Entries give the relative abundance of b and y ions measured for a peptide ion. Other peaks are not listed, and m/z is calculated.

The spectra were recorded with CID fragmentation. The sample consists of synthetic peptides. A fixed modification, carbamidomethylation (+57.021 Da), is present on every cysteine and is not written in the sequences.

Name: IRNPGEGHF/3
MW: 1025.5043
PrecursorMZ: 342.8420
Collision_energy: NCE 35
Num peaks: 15
166.086 3 y1
192.621 1 b3^2
241.148 7 b4^2
270.192 100 b2
303.145 4 y2
322.145 81 y6^2
334.180 56 b6^2
360.167 33 y3
379.167 7 y7^2
384.235 51 b3
431.220 11 b8^2
457.217 40 y8^2
489.209 80 y4
538.310 4 b5
546.231 12 y5

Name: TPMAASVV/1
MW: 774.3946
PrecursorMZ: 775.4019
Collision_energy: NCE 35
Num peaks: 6
330.148 5 b3
401.185 13 b4
472.222 41 b5
559.254 31 b6
577.301 3 y6
658.323 100 b7

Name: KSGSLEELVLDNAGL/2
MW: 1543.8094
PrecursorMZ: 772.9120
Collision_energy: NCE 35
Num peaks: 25
260.160 4 y3
273.156 1 b3
360.188 2 b4
374.203 5 y4
472.258 4 b9^2
473.272 6 b5
489.230 15 y5
528.800 2 b10^2
586.314 6 b11^2
602.314 64 y6
643.335 16 b12^2
678.854 86 b13^2
701.383 32 y7
707.365 33 b14^2
731.357 21 b7
814.467 11 y8
844.441 40 b8
943.509 100 y9
1056.594 51 b10
1072.552 7 y10
1171.620 17 b11
1185.636 3 y11
1285.663 11 b12
1356.701 2 b13
1416.722 3 y14

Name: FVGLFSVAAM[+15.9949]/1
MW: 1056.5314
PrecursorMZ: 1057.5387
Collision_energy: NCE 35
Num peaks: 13
308.127 6 y3
407.196 4 y4
417.250 9 b4
494.228 20 y5
564.318 20 b5
641.296 11 y6
651.350 22 b6
750.419 53 b7
754.380 7 y7
811.402 38 y8
821.456 68 b8
892.493 100 b9
910.470 23 y9

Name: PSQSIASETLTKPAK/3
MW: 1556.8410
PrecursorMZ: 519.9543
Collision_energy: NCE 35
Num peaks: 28
185.092 6 b2
272.676 2 y5^2
313.151 7 b3
315.203 15 y3
329.218 6 y6^2
379.742 21 y7^2
400.183 5 b4
443.298 8 y4
444.263 5 y8^2
487.779 13 y9^2
513.267 7 b5
544.345 37 y5
579.840 8 y11^2
584.304 9 b6
623.356 43 y12^2
657.429 19 y6
670.856 3 b13^2
671.336 4 b7
687.385 80 y13^2
706.375 4 b14^2
730.901 100 y14^2
758.477 21 y7
800.378 7 b8
887.520 3 y8
901.426 4 b9
974.552 4 y9
1014.510 1 b10
1045.589 3 y10

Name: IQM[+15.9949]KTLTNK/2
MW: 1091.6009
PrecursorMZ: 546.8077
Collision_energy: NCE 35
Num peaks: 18
242.150 39 b2
261.156 13 y2
288.671 4 y5^2
362.203 17 y3
389.185 13 b3
416.733 13 b7^2
426.236 22 y7^2
473.755 13 b8^2
475.287 17 y4
490.266 43 y8^2
517.280 13 b4
576.335 26 y5
618.328 4 b5
704.430 26 y6
731.412 17 b6
832.460 17 b7
851.466 100 y7
946.503 13 b8

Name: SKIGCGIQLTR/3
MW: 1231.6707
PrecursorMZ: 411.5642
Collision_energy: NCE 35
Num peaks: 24
175.119 4 y1
195.129 1 y3^2
216.134 36 b2
259.158 19 y4^2
273.639 2 b5^2
276.167 16 y2
302.150 1 b6^2
315.700 3 y5^2
329.218 5 b3
358.692 44 b7^2
386.240 3 b4
389.251 50 y3
422.721 9 b8^2
424.226 6 y7^2
452.737 7 y8^2
479.263 5 b9^2
509.279 36 y9^2
517.309 100 y4
529.787 1 b10^2
546.270 6 b5
603.292 8 b6
630.393 3 y5
687.415 2 y6
716.376 14 b7

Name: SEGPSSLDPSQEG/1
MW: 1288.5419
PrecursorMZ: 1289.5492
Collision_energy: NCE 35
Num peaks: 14
458.188 1 b5
517.225 55 y5
632.252 28 y6
658.304 5 b7
745.336 5 y7
773.331 60 b8
832.368 10 y8
870.384 2 b9
919.400 1 y9
957.416 14 b10
1016.453 27 y10
1073.475 100 y11
1085.475 38 b11
1214.517 72 b12

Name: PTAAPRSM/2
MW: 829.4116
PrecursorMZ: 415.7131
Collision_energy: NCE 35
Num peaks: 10
199.108 28 b2
270.145 10 b3
297.672 2 b6^2
341.182 24 b4
367.187 3 y7^2
393.191 10 y3
490.244 59 y4
561.281 29 y5
632.318 100 y6
733.366 28 y7

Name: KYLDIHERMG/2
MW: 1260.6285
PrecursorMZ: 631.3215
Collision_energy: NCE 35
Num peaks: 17
292.166 1 b2
363.181 6 y3
371.687 4 y6^2
405.250 2 b3
429.200 2 y7^2
485.742 4 y8^2
492.223 7 y4
520.277 10 b4
528.285 12 b8^2
567.274 19 y9^2
593.805 100 b9^2
742.366 18 y6
770.420 3 b6
857.393 14 y7
899.462 3 b7
970.477 15 y8
1133.541 10 y9

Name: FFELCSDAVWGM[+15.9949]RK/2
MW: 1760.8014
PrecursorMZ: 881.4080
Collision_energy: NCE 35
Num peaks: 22
295.144 17 b2
424.187 28 b3
507.271 28 y4
537.271 17 b4
613.276 11 y10^2
669.818 28 y11^2
693.350 83 y5
697.301 11 b5
734.340 33 y12^2
792.419 22 y6
807.874 11 y13^2
808.355 11 b13^2
863.456 100 y7
899.360 22 b7
970.398 11 b8
978.483 17 y8
1065.515 44 y9
1069.466 17 b9
1225.545 39 y10
1255.545 11 b10
1338.629 11 y11
1467.672 6 y12